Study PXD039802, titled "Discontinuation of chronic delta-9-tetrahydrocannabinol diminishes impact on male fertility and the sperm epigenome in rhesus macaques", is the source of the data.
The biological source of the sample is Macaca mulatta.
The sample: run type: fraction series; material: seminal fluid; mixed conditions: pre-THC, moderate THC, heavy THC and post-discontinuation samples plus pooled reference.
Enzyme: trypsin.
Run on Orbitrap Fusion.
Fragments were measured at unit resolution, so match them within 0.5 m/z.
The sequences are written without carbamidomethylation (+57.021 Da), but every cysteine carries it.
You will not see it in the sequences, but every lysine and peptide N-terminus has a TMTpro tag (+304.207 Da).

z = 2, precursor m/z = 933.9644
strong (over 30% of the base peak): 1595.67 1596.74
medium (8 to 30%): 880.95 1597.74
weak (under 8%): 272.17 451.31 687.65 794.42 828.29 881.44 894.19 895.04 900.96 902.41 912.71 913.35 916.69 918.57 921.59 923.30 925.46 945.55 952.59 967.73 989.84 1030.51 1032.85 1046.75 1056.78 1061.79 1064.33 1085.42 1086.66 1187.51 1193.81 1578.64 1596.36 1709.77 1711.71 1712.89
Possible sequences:
1. TATSEYQTFFDPR (0.60)
2. DVMEDAVEDRLDR (0.05)
Observed mass: 1865.914 Da
Matched peaks (top candidate): {"b11": 1595.67, "y2": 272.17, "b7": 1085.42, "b5": 794.42, "b11-NH3": 1578.64}